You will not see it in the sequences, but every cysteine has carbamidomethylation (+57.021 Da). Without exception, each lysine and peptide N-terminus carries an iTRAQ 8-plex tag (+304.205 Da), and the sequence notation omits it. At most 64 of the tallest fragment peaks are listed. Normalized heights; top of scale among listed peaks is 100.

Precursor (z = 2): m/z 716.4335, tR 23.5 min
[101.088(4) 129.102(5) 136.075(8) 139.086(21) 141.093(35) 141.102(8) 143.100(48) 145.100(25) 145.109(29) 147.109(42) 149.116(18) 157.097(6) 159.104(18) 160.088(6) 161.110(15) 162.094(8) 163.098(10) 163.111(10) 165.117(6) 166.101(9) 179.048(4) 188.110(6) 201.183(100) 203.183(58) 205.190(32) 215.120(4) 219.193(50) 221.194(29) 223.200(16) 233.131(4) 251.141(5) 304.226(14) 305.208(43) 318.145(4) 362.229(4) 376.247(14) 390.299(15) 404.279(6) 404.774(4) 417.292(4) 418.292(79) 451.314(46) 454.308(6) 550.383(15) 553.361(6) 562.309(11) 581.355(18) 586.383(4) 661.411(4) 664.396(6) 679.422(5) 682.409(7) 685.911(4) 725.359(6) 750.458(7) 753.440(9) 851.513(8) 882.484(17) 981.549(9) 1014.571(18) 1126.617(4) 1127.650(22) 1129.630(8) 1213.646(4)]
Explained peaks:
451.314	y1 +K
550.383	y2 +V
679.422	y3 +E
750.458	y4 +A
851.513	y5 +T
1014.571	y6 +Y
418.292	b1 +I
581.355	b2 +Y
682.409	b3 +T
753.440	b4 +A
882.484	b5 +E
981.549	b6 +V
661.411	y3-H2O
664.396	b3-H2O
390.299	a1
553.361	a2
136.075	imm(Y)
305.208	tag ion
Interpretation: IYTAEVK (very high)
Mods: only the fixed ones
Theoretical neutral mass: 1430.8594 Da
Error: -4.9 ppm
From protein: NAD(P)H-quinone oxidoreductase subunit M (ndhM, B0JPD8)
Species: Microcystis aeruginosa
Measured neutral mass: 1430.852 Da

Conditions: Organism of origin: Microcystis aeruginosa. Sample conditions: strain: FACHB-905; material: cells; medium: BG-11 with varied phosphorus; time: 7 days; mixed conditions: phosphorus 5.4 mg/L (2 replicates), 0.054 mg/L (3 replicates), 0 mg/L (3 replicates); fraction: SCX fraction 8. Digestion enzyme: trypsin. Instrument and fragmentation method: Q Exactive HF, HCD.